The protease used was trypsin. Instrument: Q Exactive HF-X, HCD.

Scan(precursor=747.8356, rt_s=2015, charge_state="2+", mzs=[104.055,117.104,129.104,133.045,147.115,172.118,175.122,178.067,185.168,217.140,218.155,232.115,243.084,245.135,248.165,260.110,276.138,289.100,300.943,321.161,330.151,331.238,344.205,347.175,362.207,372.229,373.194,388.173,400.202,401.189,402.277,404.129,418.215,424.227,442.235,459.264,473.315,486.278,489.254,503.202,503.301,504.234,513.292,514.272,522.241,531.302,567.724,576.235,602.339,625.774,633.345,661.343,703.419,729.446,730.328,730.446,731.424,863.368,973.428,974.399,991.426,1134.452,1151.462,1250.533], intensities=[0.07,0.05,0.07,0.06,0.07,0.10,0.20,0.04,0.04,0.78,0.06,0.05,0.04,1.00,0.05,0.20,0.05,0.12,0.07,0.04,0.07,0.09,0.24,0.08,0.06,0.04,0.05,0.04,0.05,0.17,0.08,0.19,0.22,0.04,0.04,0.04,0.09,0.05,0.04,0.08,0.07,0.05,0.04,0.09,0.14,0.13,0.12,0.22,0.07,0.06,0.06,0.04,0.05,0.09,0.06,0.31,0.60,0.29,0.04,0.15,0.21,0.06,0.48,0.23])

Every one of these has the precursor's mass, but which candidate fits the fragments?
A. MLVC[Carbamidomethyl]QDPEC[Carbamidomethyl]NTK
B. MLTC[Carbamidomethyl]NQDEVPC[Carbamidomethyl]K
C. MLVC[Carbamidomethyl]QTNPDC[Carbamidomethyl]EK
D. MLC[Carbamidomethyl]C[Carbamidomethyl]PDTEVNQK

Chosen: A (MLVC[Carbamidomethyl]QDPEC[Carbamidomethyl]NTK). Matched ions (b and y): 13 for A, 3 for B, 9 for C and 3 for D.

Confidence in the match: 0.99
Fragment ions:
- immonium M, 104.055
- y1-H2O, 129.104
- immonium C(cam), 133.045
- y1, 147.115
- a2, 217.140
- int. VC[Carbamidomethyl]-CO, 232.115
- b2, 245.135
- y2, 248.165
- int. VC[Carbamidomethyl], 260.110
- int. C[Carbamidomethyl]Q, 289.100
- b3, 344.205
- y3, 362.207
- int. LVC[Carbamidomethyl], 373.194
- int. VC[Carbamidomethyl]Q, 388.173
- int. C[Carbamidomethyl]QD, 404.129
- int. VC[Carbamidomethyl]QD, 503.202
- b4, 504.234
- y4, 522.241
- y9-NH3++, 567.724
- y9++, 576.235
- y10++, 625.774
- y6-H2O, 730.328
- y7, 863.368
- b8, 973.428
- y8-NH3, 974.399
- y8, 991.426
- y9, 1151.462
- y10, 1250.533